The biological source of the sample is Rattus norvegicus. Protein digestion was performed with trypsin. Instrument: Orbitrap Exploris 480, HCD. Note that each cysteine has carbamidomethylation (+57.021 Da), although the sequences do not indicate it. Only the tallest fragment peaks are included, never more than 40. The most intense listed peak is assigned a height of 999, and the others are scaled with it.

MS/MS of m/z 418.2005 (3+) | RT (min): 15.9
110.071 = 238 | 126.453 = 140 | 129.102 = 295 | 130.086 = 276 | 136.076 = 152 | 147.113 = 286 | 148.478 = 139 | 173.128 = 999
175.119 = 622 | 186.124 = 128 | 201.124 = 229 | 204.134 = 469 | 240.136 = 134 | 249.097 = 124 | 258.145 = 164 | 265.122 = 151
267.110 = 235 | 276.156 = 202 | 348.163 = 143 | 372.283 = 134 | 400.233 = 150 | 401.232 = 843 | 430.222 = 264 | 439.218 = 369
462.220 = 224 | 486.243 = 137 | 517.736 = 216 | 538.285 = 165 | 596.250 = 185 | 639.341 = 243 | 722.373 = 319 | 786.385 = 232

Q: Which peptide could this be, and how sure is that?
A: TVEHM(ox)TVYEK
Probability: 0.99
Could also be: none

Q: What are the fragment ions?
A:
| m/z | ion |
|---|---|
| 147.11 | y1 |
| 276.16 | y2 |
| 439.22 | y3 |
| 538.29 | y4 |
| 639.34 | y5 |
| 786.39 | y6 |
| 462.22 | y7 2+ |
| 201.12 | b2 |
| 129.10 | y1-H2O |
| 130.09 | y1-NH3 |
| 258.15 | y2-H2O |
| 722.37 | y6-CH4SO |
| 430.22 | y7-CH4SO 2+ |
| 517.74 | y8-H2O 2+ |
| 596.25 | b5-H2O |
| 173.13 | a2 |
| 249.10 | int EH-H2O |
| 267.11 | int EH |
| 110.07 | imm H |
| 136.08 | imm Y |

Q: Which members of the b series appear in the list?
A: b2.